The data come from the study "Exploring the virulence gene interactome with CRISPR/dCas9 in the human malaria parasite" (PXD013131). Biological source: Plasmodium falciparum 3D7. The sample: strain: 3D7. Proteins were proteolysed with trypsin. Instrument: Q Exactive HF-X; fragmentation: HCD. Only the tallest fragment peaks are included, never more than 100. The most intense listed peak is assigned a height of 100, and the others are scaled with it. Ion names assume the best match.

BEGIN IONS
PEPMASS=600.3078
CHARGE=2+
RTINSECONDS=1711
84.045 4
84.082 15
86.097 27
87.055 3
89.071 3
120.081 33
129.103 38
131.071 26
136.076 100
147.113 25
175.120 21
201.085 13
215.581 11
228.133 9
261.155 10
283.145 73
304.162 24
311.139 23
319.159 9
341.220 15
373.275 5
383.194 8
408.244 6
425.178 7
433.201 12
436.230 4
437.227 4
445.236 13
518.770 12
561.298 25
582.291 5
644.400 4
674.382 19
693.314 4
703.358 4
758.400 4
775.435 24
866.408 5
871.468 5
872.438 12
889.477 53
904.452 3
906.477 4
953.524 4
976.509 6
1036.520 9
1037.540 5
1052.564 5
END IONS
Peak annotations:
mz,ion
84.045,imm(E-H2O)
84.082,imm(K-NH3)
86.097,imm(L/I)
87.055,imm(N)
120.081,imm(F)
136.076,imm(Y)
175.120,y1
283.145,a2
304.162,y2
311.139,b2
425.178,b3
433.201,y3
436.230,y7-H2O²⁺
445.236,y7²⁺
518.770,y8²⁺
561.298,y4
674.382,y5
758.400,y6-NH3
775.435,y6
871.468,y7-H2O
872.438,y7-NH3
889.477,y7
Match: YFNTLKEER
Match probability: 0.99
Monoisotopic mass: 1198.5982 Da
Mass error: +2.3 ppm
Matched intensity: 68%
Bond coverage: 8 of 8
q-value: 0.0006
Observed mass: 1198.601 Da
Residues the ladder does not order: none